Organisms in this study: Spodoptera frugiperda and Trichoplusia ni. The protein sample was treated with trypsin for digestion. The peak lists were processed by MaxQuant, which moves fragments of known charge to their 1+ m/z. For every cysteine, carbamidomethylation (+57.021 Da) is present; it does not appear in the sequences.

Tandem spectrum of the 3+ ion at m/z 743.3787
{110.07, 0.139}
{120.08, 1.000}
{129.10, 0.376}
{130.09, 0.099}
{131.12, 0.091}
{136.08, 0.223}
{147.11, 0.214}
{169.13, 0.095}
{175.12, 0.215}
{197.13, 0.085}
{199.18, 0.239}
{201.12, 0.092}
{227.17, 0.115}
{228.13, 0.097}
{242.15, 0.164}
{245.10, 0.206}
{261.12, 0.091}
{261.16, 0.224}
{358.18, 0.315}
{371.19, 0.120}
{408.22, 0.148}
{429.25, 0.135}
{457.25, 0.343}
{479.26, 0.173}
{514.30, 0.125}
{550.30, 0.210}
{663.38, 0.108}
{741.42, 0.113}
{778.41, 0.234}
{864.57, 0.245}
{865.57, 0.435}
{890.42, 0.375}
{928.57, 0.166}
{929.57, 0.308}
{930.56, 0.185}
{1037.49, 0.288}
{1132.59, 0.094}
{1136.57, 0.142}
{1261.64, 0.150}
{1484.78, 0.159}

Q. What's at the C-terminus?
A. Lysine (K).

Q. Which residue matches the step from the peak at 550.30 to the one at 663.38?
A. The interval measures 113.08 and matches leucine or isoleucine (L/I), residue mass 113.08.

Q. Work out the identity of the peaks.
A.
120.08: Imm-F
129.10: y1-H2O
130.09: y1-NH3
147.11: y1
261.16: y2
371.19: internal IQE
408.22: y3
479.26: y4
550.30: y5
663.38: y6
778.41: y7
890.42: b7
1037.49: b8
1136.57: b9

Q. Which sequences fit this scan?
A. KIQEFEDFVQSVDIAAFNK [0.99]

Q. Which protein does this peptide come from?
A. Elongation factor 1-beta' (LOC118271654, A0A2H1WH12, Spodoptera frugiperda), residues 204 to 222.

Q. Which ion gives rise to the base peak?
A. You are looking at Imm-F at m/z 120.08, which corresponds to the immonium ion of phenylalanine.